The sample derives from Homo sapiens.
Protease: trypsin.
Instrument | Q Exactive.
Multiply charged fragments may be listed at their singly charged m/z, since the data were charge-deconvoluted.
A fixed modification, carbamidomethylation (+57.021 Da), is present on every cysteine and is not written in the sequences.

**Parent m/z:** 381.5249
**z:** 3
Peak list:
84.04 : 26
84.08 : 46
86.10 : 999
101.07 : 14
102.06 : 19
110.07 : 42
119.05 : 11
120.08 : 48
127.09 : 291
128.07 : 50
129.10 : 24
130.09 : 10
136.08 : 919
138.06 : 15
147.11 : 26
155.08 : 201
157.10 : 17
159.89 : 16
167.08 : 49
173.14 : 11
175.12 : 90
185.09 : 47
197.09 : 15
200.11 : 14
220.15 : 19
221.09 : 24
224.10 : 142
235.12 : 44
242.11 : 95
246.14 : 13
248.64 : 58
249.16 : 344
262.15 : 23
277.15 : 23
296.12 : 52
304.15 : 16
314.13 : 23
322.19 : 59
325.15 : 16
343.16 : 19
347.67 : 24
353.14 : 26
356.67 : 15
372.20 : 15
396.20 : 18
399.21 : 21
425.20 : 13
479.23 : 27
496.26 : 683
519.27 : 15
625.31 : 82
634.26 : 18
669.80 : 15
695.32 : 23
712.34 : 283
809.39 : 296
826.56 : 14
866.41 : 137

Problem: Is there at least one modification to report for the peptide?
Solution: No.

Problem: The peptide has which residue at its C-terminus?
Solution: R, arginine.

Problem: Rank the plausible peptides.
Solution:
* LYGPSEPHSR	99%

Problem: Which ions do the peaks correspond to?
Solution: 84.04 imm. E-18; 86.10 imm. L/I; 102.06 imm. E; 110.07 imm. H; 127.09 internal GP-28; 136.08 imm. Y; 155.08 internal GP; 157.10 internal PS-28; 167.08 internal PS-18; 175.12 y1; 185.09 internal PS; 200.11 y3(2+); 221.09 internal YG; 224.10 internal GPS-18; 235.12 internal PH; 242.11 internal GPS; 248.64 y4(2+); 249.16 a2; 262.15 y2; 277.15 b2; 304.15 y5-18(2+); 347.67 y6-18(2+); 356.67 y6(2+); 396.20 y7-18(2+); 399.21 y3; 425.20 y8-17(2+); 479.23 y4-17; 496.26 y4; 625.31 y5; 712.34 y6; 809.39 y7; 866.41 y8

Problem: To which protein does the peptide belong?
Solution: Plexin domain-containing protein 1 (PLXDC1, Q8IUK5), residues 96 to 105.

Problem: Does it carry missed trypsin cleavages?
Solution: Missed cleavages: none.